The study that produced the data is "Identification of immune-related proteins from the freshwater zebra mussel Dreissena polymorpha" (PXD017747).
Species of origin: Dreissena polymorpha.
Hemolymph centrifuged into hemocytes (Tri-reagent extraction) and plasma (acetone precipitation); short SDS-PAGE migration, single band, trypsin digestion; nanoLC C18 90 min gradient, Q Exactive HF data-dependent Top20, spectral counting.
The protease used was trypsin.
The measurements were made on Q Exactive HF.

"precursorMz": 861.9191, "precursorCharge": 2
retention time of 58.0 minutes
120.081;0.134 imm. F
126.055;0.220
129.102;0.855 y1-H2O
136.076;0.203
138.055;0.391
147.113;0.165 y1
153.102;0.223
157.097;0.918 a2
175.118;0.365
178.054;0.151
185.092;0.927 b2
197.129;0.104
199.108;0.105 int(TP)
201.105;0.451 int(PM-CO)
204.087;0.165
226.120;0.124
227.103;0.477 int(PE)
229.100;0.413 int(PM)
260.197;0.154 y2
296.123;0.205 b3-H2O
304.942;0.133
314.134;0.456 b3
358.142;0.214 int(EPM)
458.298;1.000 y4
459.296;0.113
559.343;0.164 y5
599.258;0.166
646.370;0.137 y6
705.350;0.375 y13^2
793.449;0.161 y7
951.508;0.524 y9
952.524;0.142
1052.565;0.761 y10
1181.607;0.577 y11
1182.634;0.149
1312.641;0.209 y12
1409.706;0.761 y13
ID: SPEPMETGTFSTPTLK [99%]
Modified residues: none
Monoisotopic mass: 1721.8182 Da
Share of listed intensity explained: 79%
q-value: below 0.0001
Protein: Uncharacterized protein (DPMN_015480, A0A9D4NB41)
Location: 639-654
Organism: Dreissena polymorpha
Order not shown by the fragments: S1-P2, G8-T9, P13-T14